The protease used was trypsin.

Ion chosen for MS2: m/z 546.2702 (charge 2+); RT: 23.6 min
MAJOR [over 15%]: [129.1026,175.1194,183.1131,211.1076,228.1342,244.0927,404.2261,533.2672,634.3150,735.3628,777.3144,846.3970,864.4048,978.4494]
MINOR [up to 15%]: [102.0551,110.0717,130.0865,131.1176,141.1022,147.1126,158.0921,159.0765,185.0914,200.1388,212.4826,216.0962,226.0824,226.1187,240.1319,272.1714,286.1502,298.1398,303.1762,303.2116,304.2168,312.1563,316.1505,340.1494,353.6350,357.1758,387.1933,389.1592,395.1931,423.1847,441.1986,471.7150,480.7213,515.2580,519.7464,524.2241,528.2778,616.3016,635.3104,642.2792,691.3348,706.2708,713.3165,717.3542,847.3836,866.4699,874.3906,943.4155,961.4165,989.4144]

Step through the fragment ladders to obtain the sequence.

Precursor at m/z 546.2702 and 2+, hence neutral mass 1090.526 Da.

Beginning at water plus a proton (19.018), read the y ions from the C-terminus:
y1 175.1194: +156.1016 = R
y2 303.1762: +128.0568 = Q
y3 404.2261: +101.0499 = T
y4 533.2672: +129.0411 = E
y5 634.3150: +101.0478 = T
y6 735.3628: +101.0478 = T
y7 864.4048: +129.0420 = E
y8 978.4494: +114.0446 = N
From the last y ion to the whole peptide (MH+): 113.08 = L/I

Stepping through the b ions from the N-terminus, beginning from a proton (1.007):
b2 228.1342: +227.1269 = a gap that may be A + R, or L/I + N, or Q + V (this step gives no order)
b3 357.1758: +129.0416 = E

It matches LNETTETQR, which is 1090.525 Da by calculation. The masses do not tell L from I, so that choice is not read from the ladders.

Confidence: 99%
Peaks accounted for: {"E immonium": 102.06, "y1-17": 158.09, "y1": 175.12, "a2": 200.14, "b2-17": 211.11, "int(NE-28)": 216.10, "int(NE-18)": 226.08, "b2": 228.13, "int(NE)": 244.09, "y2-17": 286.15, "y2": 303.18, "b3-17": 340.15, "b3": 357.18, "y3": 404.23, "b4-17": 441.20, "y8-18^2+": 480.72, "y4-18": 515.26, "y4": 533.27, "y5-18": 616.30, "y5": 634.32, "y6-18": 717.35, "y6": 735.36, "y7-18": 846.40, "y7-17": 847.38, "y7": 864.40, "y8-17": 961.42, "y8": 978.45}